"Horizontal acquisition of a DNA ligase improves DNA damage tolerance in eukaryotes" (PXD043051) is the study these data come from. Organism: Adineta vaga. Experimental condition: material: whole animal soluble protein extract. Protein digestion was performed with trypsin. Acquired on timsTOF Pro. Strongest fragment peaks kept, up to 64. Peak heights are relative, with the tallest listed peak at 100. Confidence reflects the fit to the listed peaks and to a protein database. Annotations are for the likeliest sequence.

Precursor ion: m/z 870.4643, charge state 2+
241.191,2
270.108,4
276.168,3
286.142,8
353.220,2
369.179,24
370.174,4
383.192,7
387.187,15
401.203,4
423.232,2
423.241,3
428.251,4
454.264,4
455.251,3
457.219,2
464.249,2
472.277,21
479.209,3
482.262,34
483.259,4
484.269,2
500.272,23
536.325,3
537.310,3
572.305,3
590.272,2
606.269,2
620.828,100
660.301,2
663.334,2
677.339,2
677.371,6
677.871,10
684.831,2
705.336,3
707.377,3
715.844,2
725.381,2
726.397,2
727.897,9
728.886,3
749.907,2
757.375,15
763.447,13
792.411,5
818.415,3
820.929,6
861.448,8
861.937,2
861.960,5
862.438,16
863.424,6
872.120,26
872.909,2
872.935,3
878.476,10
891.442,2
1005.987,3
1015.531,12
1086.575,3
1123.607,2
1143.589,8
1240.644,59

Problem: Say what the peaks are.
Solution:
y2 +TR	276.168
y3 +F	423.232
y4 +I	536.325
y6 +QV	763.447
y7 +D	878.476
y8 +H	1015.531
y9 +A	1086.575
y10 +G	1143.589
y10²⁺	572.305
y11 +P	1240.644
y11²⁺	620.828
y12²⁺ +I	677.371
y13²⁺ +T	727.897
y14²⁺ +E	792.411
y15²⁺ +G	820.929
b3 +VGE	286.142
b4 +T	387.187
b5 +I	500.272
b8 +PGA	725.381
b9 +H	862.438
b4-H2O	369.179
b5-H2O	482.262
b8-H2O	707.377
a5	472.277
parent-H2O²⁺	861.448
parent-NH3²⁺	861.937
internal GETI	401.203
internal PGAHDQ	606.269

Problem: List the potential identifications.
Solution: VGETIPGAHDQVIFTR (0.99)